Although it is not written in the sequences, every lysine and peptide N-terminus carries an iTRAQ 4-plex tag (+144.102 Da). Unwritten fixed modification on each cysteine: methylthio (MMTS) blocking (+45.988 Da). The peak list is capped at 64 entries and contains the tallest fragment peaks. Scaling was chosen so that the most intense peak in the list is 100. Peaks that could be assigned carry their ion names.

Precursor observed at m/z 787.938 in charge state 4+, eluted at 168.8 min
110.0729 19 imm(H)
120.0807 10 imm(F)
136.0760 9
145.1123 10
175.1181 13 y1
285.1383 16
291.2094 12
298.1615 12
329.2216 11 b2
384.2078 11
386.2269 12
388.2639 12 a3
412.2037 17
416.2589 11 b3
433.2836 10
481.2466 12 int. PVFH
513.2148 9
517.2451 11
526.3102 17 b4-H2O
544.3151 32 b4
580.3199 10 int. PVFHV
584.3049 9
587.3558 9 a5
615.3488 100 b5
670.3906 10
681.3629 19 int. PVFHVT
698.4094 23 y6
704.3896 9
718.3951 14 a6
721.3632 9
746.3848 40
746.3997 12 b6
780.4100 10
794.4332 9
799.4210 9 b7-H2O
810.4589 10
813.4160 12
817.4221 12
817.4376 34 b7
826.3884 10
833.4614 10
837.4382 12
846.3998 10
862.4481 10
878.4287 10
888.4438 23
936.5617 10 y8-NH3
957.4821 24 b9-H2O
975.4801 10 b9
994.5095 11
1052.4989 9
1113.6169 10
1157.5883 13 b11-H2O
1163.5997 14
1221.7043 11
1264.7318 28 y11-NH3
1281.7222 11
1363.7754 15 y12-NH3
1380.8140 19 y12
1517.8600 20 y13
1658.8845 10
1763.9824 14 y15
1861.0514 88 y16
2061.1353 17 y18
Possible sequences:
* AISQAMAASLSIPVFHVTVQVRPEALIR, 0.90
Mods: only the fixed ones
Molecular formula: C139[13C]3H238N39[15N]O38S
Calculated mass: 3147.7712 Da
Backbone bonds with an ion: 14 of 27
Protein match: Dihydrolipoamide acetyltransferase component of pyruvate dehydrogenase complex (DN052_11580, A0A2W1K2N6)
Taxon: Acidithiobacillus ferrooxidans
Precursor neutral mass: 3147.723 Da
Order taken from the database: A1-I2, A8-S9, S11-I12, V14-F15, V17-R22, P23-I27

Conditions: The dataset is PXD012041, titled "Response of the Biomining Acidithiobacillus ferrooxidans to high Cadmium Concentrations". The material is from Acidithiobacillus ferrooxidans ATCC 53993. Enzyme used for proteolysis: trypsin. MS/MS acquired on TripleTOF 5600.